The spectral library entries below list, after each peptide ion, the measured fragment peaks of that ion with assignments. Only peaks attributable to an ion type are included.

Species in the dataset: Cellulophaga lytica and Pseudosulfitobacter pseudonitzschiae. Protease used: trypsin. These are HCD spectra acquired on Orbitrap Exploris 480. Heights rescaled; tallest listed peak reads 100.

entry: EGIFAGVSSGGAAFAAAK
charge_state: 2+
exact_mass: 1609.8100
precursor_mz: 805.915
mass: [120.0808,129.1022,147.1126,187.0715,300.1559,490.2686,763.4088,850.4431,937.4755,1036.5427,1093.5642,1311.6654]
y: [35.9,24.0,17.0,18.3,29.2,13.9,21.5,30.5,100.0,20.6,82.2,15.1]
annotation: ["immonium F","y1-H2O","y1","b2","b3","y5-NH3","y9","y10","y11","y12","y13","y15"]
Posterior probability: 99%

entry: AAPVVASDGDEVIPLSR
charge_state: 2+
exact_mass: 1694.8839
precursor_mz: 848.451
mass: [115.0871,143.0822,169.1335,171.1142,175.1192,197.1288,240.1340,262.1522,268.1663,296.1975,311.2089,339.2009,367.2347,373.1752,375.2319,438.2713,455.2631,472.2881,481.3108,509.3111,569.2942,585.3721,596.3418,670.3474,684.4412,693.3584,768.4095,768.9019,777.4133,812.9387,813.4856,928.5165,985.5320,1012.4606,1082.5375,1093.5265,1100.5569,1111.5259,1169.5804,1187.5902,1224.6110,1240.6134,1258.6284,1339.6924,1357.6951,1456.7705,1553.8170]
y: [2.1,1.6,24.4,1.6,3.3,32.2,15.9,4.6,4.5,27.1,10.6,25.3,21.8,1.6,2.2,24.6,3.9,100.0,2.8,13.8,6.3,19.6,3.1,1.7,8.1,1.6,5.9,2.3,37.7,1.5,15.4,5.4,32.0,4.3,8.7,1.9,24.1,5.2,3.0,69.1,3.6,2.8,86.5,2.4,51.2,6.6,2.5]
annotation: ["a2","b2","int PV-CO","int VA","y1","int PV","b3","y2","int APV","int PVV","a4","b4","int APVV","int VASD","y3","b5","y4-NH3","y4","a6","b6","int PVVASD","y5","b7","y13-H2O++","y6","b8-H2O","y15-H2O++","y15-NH3++","y15++","y16++","y7","y8","y9","b11","y10-H2O","b12-H2O","y10","b12","y11-H2O","y11","b13","y12-H2O","y12","y13-H2O","y13","y14","y15"]
Posterior probability: 99%

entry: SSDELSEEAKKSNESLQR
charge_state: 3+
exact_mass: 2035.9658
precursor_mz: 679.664
mass: [102.0550,147.0763,157.0608,175.0714,175.1195,272.0871,290.0986,401.1317,419.1407,481.2554,503.2940,545.3090,580.8245,621.6417,621.9783,645.3398,650.6526,673.6632,709.8696,744.8743,746.3835,753.3821,809.9242,833.4123,865.4371,874.4459,931.9592,961.5097,975.4772]
y: [9.6,23.2,8.9,21.8,14.2,15.4,18.4,7.6,26.0,13.0,8.9,7.7,13.5,8.9,11.1,11.2,11.2,10.6,19.4,9.3,8.4,100.0,52.4,26.7,10.1,27.5,50.5,20.9,9.2]
annotation: ["immonium E","a2","b2-H2O","b2","y1","b3-H2O","b3","b4-H2O","b4","y8++","y4","y9++","y10++","y16+++","y16+++ isotope","y11++","y17+++","precursor-H2O+++","y12++","y13-NH3++","y6","y13++","y14++","y7","y15-H2O++","y15++","y16++","y8","y17++"]
Posterior probability: 99%

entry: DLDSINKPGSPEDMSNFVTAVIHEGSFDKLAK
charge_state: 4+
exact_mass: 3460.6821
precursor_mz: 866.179
mass: [120.0806,129.1024,201.1234,218.1491,227.1031,229.1181,243.1454,331.2345,342.1302,344.1458,413.1666,431.1775,459.3271,526.2536,566.2976,583.2368,622.8381,758.4146,807.9446,812.4082,881.4832,892.7744,893.1067,935.4698,938.4996,973.4940,982.0167,994.5204,1009.5004,1027.5022,1040.1906,1040.5260,1047.5382,1048.0442,1078.5389,1078.8682,1131.5775,1218.0956,1244.6686,1330.1637,1338.6631,1339.1583,1515.8077]
y: [9.7,14.4,100.0,6.5,4.2,30.6,13.1,6.2,9.5,19.0,15.7,20.9,7.3,9.9,9.6,7.3,5.2,20.3,19.6,15.5,14.4,5.3,13.1,5.2,13.6,11.0,18.4,10.8,5.5,14.4,7.3,16.7,5.9,11.0,15.9,37.4,16.2,9.3,11.2,5.4,16.7,35.9,5.6]
annotation: ["immonium F","y1-H2O","a2","y2","int PE","b2","int NK","y3","int PED","b3","b4-H2O","b4","y4","b5-H2O","y10++","int PGSPED","y11++","y14++","y15++","y22+++","y16++","y25+++","y25+++ isotope","y26+++","y17++","y27+++","y18++","y9","b10-H2O","b10","y29+++","y29+++ isotope","y19++","y19++ isotope","y30+++","y30+++ isotope","y10","y22++","y11","y25-NH3++","y25++","y25++ isotope","y14"]
Posterior probability: 99%

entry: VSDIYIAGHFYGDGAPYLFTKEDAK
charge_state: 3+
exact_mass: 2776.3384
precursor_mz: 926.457
mass: [120.0808,129.1022,136.0755,147.1127,159.1122,187.1081,201.1237,218.1501,233.1285,261.1242,284.1243,302.1347,316.1531,387.2246,415.2198,479.2151,590.3146,606.3193,691.3619,838.4318,951.5140,956.4906,1008.4766,1043.9991,1100.5492,1114.5754,1182.0707,1211.6338,1280.6215,1339.6741,1438.6725,1511.7478,1566.7202]
y: [17.7,31.3,21.2,14.0,16.3,16.7,27.3,40.6,24.4,24.1,25.1,67.9,11.7,37.0,24.1,19.5,13.8,100.0,40.8,70.6,37.4,12.7,27.1,44.5,32.0,21.9,48.3,88.3,13.5,33.8,16.1,11.6,36.6]
annotation: ["immonium F","y1-H2O","immonium Y","y1","a2","b2","y2-NH3","y2","int PY-CO","int PY","b3-H2O","b3","y3-NH3","a4","b4","int SDIY","y5","y10++","b6","y7","y8","b9","y18++","b19++","y20++","y9","y21++","y10","b23++","y12","b13","y14","b15"]
Posterior probability: 99%

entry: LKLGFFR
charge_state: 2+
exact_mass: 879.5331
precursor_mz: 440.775
mass: [120.0808,175.1191,225.1599,242.1864,305.1613,318.1798,337.2603,355.2711,375.7180,384.2320,469.2577,509.2463,526.2773,622.3333,639.3617,767.4551]
y: [4.8,3.9,2.5,8.9,2.6,1.2,1.4,4.9,4.2,18.2,2.4,1.2,35.3,3.5,100.0,8.9]
annotation: ["immonium F","y1","b2-NH3","b2","y2-NH3","int LGF","b3-H2O","b3","y6-NH3++","y6++","y3","y4-NH3","y4","y5-NH3","y5","y6"]
Posterior probability: 99%